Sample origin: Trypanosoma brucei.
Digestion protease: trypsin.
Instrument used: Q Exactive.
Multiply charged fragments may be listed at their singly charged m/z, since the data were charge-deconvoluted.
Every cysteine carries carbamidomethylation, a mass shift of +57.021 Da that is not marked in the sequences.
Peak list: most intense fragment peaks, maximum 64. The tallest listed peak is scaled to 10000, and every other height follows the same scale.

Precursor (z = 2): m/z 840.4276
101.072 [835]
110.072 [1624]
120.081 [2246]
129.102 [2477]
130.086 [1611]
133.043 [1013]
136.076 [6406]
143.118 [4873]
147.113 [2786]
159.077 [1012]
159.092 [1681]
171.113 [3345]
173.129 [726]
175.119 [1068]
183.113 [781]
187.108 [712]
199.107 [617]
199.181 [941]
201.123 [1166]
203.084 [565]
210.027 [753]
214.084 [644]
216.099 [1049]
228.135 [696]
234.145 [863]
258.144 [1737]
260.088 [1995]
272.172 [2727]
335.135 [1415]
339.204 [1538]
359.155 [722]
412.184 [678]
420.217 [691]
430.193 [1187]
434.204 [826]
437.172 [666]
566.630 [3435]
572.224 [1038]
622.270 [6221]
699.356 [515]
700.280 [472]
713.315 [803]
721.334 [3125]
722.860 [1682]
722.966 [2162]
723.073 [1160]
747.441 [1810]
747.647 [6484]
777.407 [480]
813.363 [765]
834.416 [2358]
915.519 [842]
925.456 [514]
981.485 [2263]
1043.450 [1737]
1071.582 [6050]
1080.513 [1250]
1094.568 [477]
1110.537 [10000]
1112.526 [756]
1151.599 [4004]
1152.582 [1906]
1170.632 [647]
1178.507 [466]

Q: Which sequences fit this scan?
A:
1. AVSGDVGLFLVGSDESK (99%)

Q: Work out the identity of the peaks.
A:
622.270  y6
143.118  a2
1151.599  y11
171.113  b2
721.334  y7
147.113  y1
129.102  y1-H2O
834.416  y8
981.485  y9
120.081  imm(F)
260.088  SGD internal
258.144  b3
130.086  y1-NH3
430.193  b5
234.145  y2
359.155  VSGD internal
412.184  b5-H2O
699.356  b8
1094.568  y10